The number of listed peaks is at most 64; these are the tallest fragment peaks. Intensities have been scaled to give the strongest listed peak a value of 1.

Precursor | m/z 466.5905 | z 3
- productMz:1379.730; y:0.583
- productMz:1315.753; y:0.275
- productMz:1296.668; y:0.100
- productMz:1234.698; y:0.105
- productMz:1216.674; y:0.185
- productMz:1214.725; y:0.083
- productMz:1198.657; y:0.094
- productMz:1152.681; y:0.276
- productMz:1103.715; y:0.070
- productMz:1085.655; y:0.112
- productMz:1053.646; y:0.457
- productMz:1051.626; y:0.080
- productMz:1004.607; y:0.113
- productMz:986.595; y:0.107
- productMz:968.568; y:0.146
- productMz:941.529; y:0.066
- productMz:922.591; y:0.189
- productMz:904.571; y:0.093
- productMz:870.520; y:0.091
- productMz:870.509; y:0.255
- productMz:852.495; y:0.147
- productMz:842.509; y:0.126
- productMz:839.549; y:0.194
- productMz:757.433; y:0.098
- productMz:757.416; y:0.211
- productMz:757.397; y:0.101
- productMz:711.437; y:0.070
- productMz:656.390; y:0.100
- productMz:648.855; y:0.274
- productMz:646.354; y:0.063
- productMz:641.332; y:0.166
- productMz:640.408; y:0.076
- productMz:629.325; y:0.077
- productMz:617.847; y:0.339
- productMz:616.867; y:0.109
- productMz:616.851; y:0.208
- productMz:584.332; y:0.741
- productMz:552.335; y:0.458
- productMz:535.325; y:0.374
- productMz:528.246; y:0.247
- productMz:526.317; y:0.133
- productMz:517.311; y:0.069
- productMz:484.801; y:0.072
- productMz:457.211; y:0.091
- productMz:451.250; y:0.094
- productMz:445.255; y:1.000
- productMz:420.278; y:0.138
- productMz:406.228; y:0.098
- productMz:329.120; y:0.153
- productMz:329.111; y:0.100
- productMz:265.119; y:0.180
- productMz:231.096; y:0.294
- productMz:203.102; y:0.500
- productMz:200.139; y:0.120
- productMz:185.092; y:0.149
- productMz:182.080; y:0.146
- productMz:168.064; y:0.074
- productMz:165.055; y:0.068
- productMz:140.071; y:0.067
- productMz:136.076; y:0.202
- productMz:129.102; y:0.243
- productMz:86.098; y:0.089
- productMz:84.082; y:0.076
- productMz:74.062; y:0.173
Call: TEIREKLAKM[+15.9949]Y
How sure: 0.99
Mass error: +8.0 ppm | Intensity explained: 55% | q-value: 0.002 | Protein: Small ribosomal subunit protein eS24 (RPS24, P62847) | Organism: Homo sapiens
Peak annotations:
- 84.082: imm(K-NH3)
- 86.098: imm(L/I)
- 136.076: imm(Y)
- 182.080: y1
- 203.102: a2
- 231.096: b2
- 265.119: y2-CH4SO
- 329.120: y2
- 445.255: p-CH4SO^3
- 457.211: y3
- 526.317: b9-H2O^2
- 528.246: y4
- 535.325: b9^2
- 552.335: y9-CH4SO^2
- 584.332: y9^2
- 616.851: y10-CH4SO^2
- 629.325: b5
- 641.332: y5
- 648.855: y10^2
- 757.416: b6
- 842.509: a7
- 852.495: b7-H2O
- 870.509: b7
- 941.529: b8
- 1051.626: b9-H2O
- 1198.657: b10-H2O
- 1216.674: b10

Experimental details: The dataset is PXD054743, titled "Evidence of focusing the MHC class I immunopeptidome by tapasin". The sample originates from Homo sapiens. The study asks whether the peptide-editing chaperone tapasin focuses the MHC class I peptide repertoire toward high-affinity ligands. MHC class I peptides were eluted from 721.220 cells engineered to express tapasin and one of three closely related allomorphs: HLA-B*44:02 (tapasin dependent), HLA-B*44:05 (tapasin independent) or HLA-B*44:05 W147A (tapasin dependent). The peptides of each line were fractionated into pools and analysed by mass spectrometry. Experimental condition: strain: LCL 721.220; material: B-lymphoblast cell line; genotype: HLA-B*44:02 with tapasin; extract: MHC class I immunoaffinity purified peptides, acid eluted; fraction: 5. No protease step here; the peptides were measured undigested. Which instrument? TripleTOF 5600.